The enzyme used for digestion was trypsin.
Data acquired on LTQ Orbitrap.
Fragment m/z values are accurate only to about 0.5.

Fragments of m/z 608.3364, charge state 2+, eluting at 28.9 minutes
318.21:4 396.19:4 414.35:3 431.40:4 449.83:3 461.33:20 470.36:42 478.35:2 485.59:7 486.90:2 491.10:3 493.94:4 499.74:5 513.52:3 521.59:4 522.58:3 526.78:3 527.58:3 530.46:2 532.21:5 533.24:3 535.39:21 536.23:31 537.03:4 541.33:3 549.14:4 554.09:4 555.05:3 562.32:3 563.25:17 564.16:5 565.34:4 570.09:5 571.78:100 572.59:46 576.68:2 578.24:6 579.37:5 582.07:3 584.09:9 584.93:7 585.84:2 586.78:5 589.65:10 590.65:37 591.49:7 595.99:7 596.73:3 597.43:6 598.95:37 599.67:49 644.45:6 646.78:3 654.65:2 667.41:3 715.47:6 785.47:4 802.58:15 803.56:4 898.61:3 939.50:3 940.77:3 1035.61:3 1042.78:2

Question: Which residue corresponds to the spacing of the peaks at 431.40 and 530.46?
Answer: Spacing 99.06 -> valine (V), residue mass 99.07.

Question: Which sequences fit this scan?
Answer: YIHSANVLHR(+6), probability 99%

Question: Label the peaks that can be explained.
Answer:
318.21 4 y2
396.19 4 b3-H2O
414.35 3 n/a
431.40 4 y3
449.83 3 n/a
461.33 20 y8-H2O^2+
470.36 42 y8^2+
478.35 2 n/a
485.59 7 n/a
486.90 2 n/a
491.10 3 n/a
493.94 4 n/a
499.74 5 n/a
513.52 3 n/a
521.59 4 n/a
522.58 3 n/a
526.78 3 n/a
527.58 3 n/a
530.46 2 y4
532.21 5 n/a
533.24 3 n/a
535.39 21 n/a
536.23 31 n/a
537.03 4 n/a
541.33 3 n/a
549.14 4 n/a
554.09 4 n/a
555.05 3 n/a
562.32 3 n/a
563.25 17 n/a
564.16 5 n/a
565.34 4 n/a
570.09 5 n/a
571.78 100 n/a
572.59 46 n/a
576.68 2 n/a
578.24 6 n/a
579.37 5 n/a
582.07 3 n/a
584.09 9 n/a
584.93 7 n/a
585.84 2 n/a
586.78 5 n/a
589.65 10 n/a
590.65 37 n/a
591.49 7 n/a
595.99 7 n/a
596.73 3 n/a
597.43 6 n/a
598.95 37 n/a
599.67 49 precursor-H2O^2+
644.45 6 y5
646.78 3 n/a
654.65 2 n/a
667.41 3 n/a
715.47 6 y6
785.47 4 n/a
802.58 15 y7
803.56 4 y7 isotope
898.61 3 b8
939.50 3 y8
940.77 3 n/a
1035.61 3 n/a
1042.78 2 n/a

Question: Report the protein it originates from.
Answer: Mitogen-activated protein kinase 1 (Mapk1, P63085), residues 137 to 146; number of other genes with the same peptide: 4.

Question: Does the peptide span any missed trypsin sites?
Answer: The peptide contains none.